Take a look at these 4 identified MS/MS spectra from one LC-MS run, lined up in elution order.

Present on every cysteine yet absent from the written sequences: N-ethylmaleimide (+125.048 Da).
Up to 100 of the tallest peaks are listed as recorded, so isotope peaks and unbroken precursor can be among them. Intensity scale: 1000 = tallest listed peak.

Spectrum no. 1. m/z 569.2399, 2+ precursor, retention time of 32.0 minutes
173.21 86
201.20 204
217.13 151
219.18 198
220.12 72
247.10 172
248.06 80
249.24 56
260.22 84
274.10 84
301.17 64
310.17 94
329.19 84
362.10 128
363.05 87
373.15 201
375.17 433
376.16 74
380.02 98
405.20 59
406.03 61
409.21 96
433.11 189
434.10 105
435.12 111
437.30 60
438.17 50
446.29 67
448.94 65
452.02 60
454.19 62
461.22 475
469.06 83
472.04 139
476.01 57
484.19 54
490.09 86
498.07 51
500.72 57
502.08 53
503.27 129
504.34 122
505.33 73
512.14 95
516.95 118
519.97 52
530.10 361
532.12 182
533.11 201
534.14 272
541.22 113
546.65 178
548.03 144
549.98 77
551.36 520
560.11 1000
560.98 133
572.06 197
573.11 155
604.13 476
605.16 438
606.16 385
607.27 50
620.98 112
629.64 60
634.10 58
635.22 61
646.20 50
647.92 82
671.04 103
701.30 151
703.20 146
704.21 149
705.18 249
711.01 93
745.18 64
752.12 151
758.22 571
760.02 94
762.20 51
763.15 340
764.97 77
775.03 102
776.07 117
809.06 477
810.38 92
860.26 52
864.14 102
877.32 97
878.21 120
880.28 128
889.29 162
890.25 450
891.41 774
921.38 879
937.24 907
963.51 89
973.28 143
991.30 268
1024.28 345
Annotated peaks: 375.17 [y2+ +CK], 490.09 [y3+ +D], 620.98 [y4+ +M], 752.12 [y5+ +M], 809.06 [y6+ +G], 405.20 [y6++], 880.28 [y7+ +A], 937.24 [y8+ +G], 469.06 [y8++], 1024.28 [y9+ +S], 201.20 [b2+ +IS], 329.19 [b4+ +GA], 763.15 [b8+], 991.30 [b9+ +C], 472.04 [y3-H2O+], 745.18 [b8-H2O+], 973.28 [b9-H2O+], 301.17 [a4+], 560.11 [precursor-H2O++], 376.16 [y2+ iso1]
Proposed sequence: ISGAGMMDCK
Reliability: 0.99

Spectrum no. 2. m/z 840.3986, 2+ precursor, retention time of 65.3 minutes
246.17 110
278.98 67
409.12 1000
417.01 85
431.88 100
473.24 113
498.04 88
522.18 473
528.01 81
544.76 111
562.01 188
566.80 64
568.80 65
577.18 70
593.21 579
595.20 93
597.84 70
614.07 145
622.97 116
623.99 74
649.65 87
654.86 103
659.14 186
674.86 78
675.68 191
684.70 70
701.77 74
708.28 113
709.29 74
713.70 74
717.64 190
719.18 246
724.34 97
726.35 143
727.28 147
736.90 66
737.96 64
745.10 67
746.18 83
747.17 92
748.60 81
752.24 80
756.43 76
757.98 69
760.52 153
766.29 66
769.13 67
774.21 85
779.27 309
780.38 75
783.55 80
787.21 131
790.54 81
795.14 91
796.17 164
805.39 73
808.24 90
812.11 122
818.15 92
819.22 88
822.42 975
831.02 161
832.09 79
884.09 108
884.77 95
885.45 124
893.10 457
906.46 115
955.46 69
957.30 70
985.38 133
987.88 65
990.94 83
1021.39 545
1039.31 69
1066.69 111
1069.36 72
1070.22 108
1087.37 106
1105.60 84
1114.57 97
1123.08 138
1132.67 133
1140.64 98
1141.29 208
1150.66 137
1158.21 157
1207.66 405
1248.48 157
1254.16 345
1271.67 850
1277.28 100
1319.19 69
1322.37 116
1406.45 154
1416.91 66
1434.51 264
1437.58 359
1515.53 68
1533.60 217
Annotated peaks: 246.17 [y2+ +VK], 409.12 [y3+ +Y], 522.18 [y4+ +I], 593.21 [y5+ +A], 779.27 [y6+ +W], 1021.39 [y8+ +QN], 1207.66 [y10+ +GE], 1437.58 [y12+ +DD], 719.18 [y12++], 659.14 [b6+], 787.21 [b7+ +Q], 1087.37 [b9+ +NW], 1434.51 [b12+ +AIY], 1533.60 [b13+ +V], 566.80 [y9-H2O++], 769.13 [b7-H2O+], 1069.36 [b9-H2O+], 1070.22 [b9-NH3+], 1141.29 [b10-NH3+], 1515.53 [b13-H2O+], 780.38 [y6+ iso1]
Proposed sequence: IEDDGEQNWAIYVK
Reliability: 0.99

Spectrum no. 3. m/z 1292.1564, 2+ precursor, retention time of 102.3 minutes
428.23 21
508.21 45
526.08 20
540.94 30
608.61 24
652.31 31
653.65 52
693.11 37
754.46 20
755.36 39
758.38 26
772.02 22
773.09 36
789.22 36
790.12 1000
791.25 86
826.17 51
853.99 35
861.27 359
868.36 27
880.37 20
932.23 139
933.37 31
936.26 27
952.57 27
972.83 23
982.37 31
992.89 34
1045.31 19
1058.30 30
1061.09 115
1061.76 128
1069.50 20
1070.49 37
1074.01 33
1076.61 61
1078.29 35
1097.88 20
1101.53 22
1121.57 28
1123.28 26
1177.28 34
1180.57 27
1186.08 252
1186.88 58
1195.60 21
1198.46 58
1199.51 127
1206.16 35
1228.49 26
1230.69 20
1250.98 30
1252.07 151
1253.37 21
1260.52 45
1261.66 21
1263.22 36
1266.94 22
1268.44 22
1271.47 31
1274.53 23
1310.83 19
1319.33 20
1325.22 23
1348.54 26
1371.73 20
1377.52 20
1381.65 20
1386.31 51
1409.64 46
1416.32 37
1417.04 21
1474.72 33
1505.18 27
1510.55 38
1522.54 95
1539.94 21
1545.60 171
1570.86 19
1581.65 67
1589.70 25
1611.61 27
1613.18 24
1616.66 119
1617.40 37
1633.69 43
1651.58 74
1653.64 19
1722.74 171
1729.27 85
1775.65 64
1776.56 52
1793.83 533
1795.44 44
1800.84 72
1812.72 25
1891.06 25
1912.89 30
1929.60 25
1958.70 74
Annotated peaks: 693.11 [y6+], 790.12 [y7+ +P], 861.27 [y8+ +A], 932.23 [y9+ +A], 1061.09 [y10+ +E], 1545.60 [y14+], 1616.66 [y15+ +A], 1800.84 [y17+ +AL], 1958.70 [y19+ +SA], 1186.08 [y23++], 526.08 [b5+], 1409.64 [b14+], 1522.54 [b15+ +I], 1651.58 [b16+ +E], 1722.74 [b17+ +A], 1793.83 [b18+ +A], 1271.47 [y12-NH3+], 1633.69 [b16-H2O+], 1775.65 [b18-H2O+], 755.36 [a8+], 791.25 [y7+ iso1], 933.37 [y9+ iso1], 1776.56 [b18-H2O+ iso1]
Proposed sequence: LVPTDVSAALAEQNIEAAPGQFGER
Reliability: 0.99

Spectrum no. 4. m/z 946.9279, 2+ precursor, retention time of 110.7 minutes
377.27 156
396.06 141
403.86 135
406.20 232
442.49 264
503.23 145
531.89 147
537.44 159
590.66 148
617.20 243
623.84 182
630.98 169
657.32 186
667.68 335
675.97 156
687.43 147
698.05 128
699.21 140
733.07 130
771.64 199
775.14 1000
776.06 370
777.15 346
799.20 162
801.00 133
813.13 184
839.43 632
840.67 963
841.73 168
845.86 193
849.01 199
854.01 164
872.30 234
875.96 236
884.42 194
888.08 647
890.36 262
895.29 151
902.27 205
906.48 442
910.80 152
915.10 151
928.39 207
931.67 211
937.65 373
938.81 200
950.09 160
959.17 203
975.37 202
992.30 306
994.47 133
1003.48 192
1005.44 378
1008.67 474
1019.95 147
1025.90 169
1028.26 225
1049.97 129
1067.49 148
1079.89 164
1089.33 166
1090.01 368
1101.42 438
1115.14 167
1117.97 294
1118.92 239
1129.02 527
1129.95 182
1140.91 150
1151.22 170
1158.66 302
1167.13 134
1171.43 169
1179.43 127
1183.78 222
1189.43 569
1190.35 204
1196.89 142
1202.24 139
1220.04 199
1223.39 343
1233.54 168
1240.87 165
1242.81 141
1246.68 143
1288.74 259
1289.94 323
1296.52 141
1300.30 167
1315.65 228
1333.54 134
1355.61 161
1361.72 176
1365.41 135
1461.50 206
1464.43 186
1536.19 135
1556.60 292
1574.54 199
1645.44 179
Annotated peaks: 775.14 [y7+], 888.08 [y8+ +I], 1189.43 [y10+ +DW], 1288.74 [y11+ +V], 1005.44 [b7+], 1246.68 [b9+ +IQ], 1461.50 [b11+ +NT], 1574.54 [b12+ +I], 1101.42 [b8-NH3+], 1556.60 [b12-H2O+], 937.65 [precursor-H2O++], 776.06 [y7+ iso1], 1190.35 [y10+ iso1]
Proposed sequence: VCNYVDWIQNTIADN
Reliability: 0.95

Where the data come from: Protease used: trypsin. MS instrument: Orbitrap Fusion Lumos | fragmentation: CID. The fragment scans are low resolution (about ±0.5 m/z).